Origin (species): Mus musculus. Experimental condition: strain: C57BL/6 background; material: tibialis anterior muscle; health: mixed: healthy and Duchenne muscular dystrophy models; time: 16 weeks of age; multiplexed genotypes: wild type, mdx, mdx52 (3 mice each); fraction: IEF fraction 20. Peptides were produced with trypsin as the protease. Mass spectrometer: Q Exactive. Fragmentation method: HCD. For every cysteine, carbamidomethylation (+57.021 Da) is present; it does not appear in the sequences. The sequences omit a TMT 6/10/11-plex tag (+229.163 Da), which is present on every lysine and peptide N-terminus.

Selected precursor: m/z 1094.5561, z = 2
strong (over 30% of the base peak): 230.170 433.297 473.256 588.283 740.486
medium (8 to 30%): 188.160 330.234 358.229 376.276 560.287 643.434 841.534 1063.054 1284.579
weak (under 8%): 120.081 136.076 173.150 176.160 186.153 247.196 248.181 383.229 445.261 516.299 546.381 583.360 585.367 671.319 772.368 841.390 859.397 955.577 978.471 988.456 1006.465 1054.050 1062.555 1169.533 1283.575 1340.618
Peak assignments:
* 376.28 = y1
* 433.30 = y2
* 546.38 = y3
* 643.43 = y4
* 740.49 = y5
* 841.53 = y6
* 955.58 = y7
* 358.23 = b1
* 473.26 = b2
* 588.28 = b3
* 671.32 = b4-CH4SO
* 772.37 = b5-CH4SO
* 859.40 = b6-CH4SO
* 1006.47 = b7-CH4SO
* 1169.53 = b8-CH4SO
* 1283.58 = b9-CH4SO
* 330.23 = a1
* 445.26 = a2
* 560.29 = a3
* 1062.56 = parent-CH4SO++
* 120.08 = imm F
* 136.08 = imm Y
* 230.17 = intact tag
* 1063.05 = parent-CH4SO++ isotope
* 1284.58 = b9-CH4SO isotope
Putative IDs:
* QDDM[+15.9949]TSFYNTPPLGK: 99%
PTMs: oxidation on M4 | Elemental formula: C91[13C]8H152N20[15N]2O31S | Calculated monoisotopic mass: 2187.0924 Da | Error: +2.4 ppm | Share of listed intensity explained: 87% | Bond coverage: 10 of 14 | Protein's organism: Mus musculus